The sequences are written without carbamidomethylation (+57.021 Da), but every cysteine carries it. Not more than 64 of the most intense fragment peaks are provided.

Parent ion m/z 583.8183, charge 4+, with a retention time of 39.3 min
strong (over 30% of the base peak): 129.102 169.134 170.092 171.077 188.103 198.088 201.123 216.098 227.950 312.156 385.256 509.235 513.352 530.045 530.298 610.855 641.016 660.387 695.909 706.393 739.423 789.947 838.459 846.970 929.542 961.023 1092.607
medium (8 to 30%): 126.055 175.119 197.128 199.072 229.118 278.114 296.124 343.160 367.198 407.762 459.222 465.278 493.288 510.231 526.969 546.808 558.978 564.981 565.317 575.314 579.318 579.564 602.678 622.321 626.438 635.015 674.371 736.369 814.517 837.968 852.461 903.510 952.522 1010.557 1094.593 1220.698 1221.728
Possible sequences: {"QSPVDINTSAVKYDSTLKPLR": "99%"}
Molecular formula: C102H170N28O34
Calculated mass: 2331.2434 Da
Mass error: +0.3 ppm
Share of listed intensity explained: 82%
Ion assignments:
mz,ion
169.13,internal-PV-CO
175.12,y1
188.10,a2
197.13,internal-PV
198.09,b2-H2O
199.07,b2-NH3
201.12,internal-DI-CO
216.10,b2
229.12,internal-DI
296.12,b3-NH3
312.16,internal-PVD
343.16,internal-DIN
385.26,y3
407.76,y7++
465.28,y8++
493.29,y13+++
509.24,b5-H2O
513.35,y4
526.97,y14+++
530.05,y19++++
530.30,y19++++ isotope
546.81,y9++
564.98,y15+++
565.32,y15+++ isotope
579.32,parent-H2O++++
579.56,parent-NH3++++
602.68,y16+++
610.86,y10++
622.32,b6-H2O
626.44,y5
641.02,y17+++
660.39,y11++
695.91,y12++
706.39,y19+++
736.37,b7-H2O
739.42,y13++
789.95,y14++
814.52,y7
837.97,y15-H2O++
838.46,y15-NH3++
846.97,y15++
903.51,y16++
929.54,y8
961.02,y17++
1010.56,y18++
1092.61,y9
1220.70,y10

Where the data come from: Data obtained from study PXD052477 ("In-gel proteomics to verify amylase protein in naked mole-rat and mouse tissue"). Species listed for the study: Mus musculus and Heterocephalus glaber. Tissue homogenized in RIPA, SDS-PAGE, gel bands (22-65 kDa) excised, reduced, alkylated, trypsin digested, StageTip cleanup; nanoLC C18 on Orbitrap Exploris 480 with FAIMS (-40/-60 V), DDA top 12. Recorded for this sample: extract: in-gel tryptic digest. Digested with trypsin. Note that the data were acquired on Orbitrap Exploris 480 with HCD fragmentation.